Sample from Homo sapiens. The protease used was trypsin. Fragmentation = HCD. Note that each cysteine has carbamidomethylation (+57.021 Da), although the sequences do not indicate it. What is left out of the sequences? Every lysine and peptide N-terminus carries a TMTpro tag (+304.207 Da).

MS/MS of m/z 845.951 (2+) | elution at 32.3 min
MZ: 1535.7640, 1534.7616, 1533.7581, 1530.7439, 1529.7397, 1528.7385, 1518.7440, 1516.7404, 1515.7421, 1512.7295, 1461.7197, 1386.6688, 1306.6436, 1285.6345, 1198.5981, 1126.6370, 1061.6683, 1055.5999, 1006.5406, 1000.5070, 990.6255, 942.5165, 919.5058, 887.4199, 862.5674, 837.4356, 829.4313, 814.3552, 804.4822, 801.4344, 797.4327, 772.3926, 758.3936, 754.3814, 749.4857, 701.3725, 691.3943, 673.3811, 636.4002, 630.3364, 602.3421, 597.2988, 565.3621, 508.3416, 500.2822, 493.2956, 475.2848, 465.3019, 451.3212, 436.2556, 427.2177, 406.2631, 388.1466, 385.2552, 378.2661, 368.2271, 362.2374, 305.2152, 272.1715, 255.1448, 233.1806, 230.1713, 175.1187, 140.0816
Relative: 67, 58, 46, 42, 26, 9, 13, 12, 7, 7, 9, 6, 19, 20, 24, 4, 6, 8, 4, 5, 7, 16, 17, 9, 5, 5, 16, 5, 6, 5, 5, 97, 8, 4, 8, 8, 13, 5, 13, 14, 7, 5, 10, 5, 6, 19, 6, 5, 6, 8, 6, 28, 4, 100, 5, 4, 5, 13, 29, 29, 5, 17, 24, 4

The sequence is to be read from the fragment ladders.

The precursor is at m/z 845.951, its charge is 2+, and its neutral mass is 1689.887 Da.

For the y series, read from the C-terminus and start from water plus a proton (19.018):
y1 175.1187: +156.1009 = R
y2 272.1715: +97.0528 = P
y3 385.2552: +113.0837 = L/I
y4 500.2822: +115.0270 = D
y ion 772.3926: +272.1104 = a gap, not read here
y ion 887.4199: +115.0273 = D
y ion 1000.5070: +113.0871 = L/I
y ion 1198.5981: +198.0911 = a gap that could be P + T
y ion 1285.6345: +87.0364 = S
From the last y ion to the intact peptide (MH+): 405.26 = T with the terminal +304.21

For the b series, read from the N-terminus and start from a proton (1.007):
b1 406.2631: +405.2558 = T with the terminal +304.21
b2 493.2956: +87.0325 = S
b4 691.3943: +198.0987 = a gap that could be P + T
b5 804.4822: +113.0879 = L/I
b6 919.5058: +115.0236 = D
b7 1006.5406: +87.0348 = S
b ion 1306.6436: +300.1030 = a gap that could be H + Y, or N + W
Whole peptide (MH+, less water) minus the last b ion: 366.24 = a gap, not read here

From b 1006.5406, y 500.2822 and the neutral mass: 185.08 = a gap that could be A + N, or G + Q

Reading, N- to C-terminus: TS<gap 198.0987>LDS<gap 185.08>DLPR (unresolved stretches are given as masses). I and L are not distinguished.

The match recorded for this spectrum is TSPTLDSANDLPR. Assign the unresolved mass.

PT weighs 198.100, for the gap of 198.0987.
AN weighs 185.080, for the gap of 185.08.
Calculated mass 1689.886 Da; observed 1689.887 Da.

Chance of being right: 99%
Peak labels: y3 (385.26), y7 (772.39), y2-NH3 (255.14), y2 (272.17), b1 (406.26), y11 (1198.60), y1 (175.12), y12 (1285.63), b2 (493.30), b10 (1306.64), b6 (919.51), intact tag (305.22), b4 (691.39), y8 (887.42), b5 (804.48), y4 (500.28), b2-H2O (475.28), PTLD internal (427.22), y9 (1000.51), a1 (378.27), a2 (465.30), b4-H2O (673.38), y5-NH3 (597.30), precursor-NH3^2+ (837.44), DSAN internal (388.15), y3-NH3 (368.23), y7-H2O (754.38), b7 (1006.54)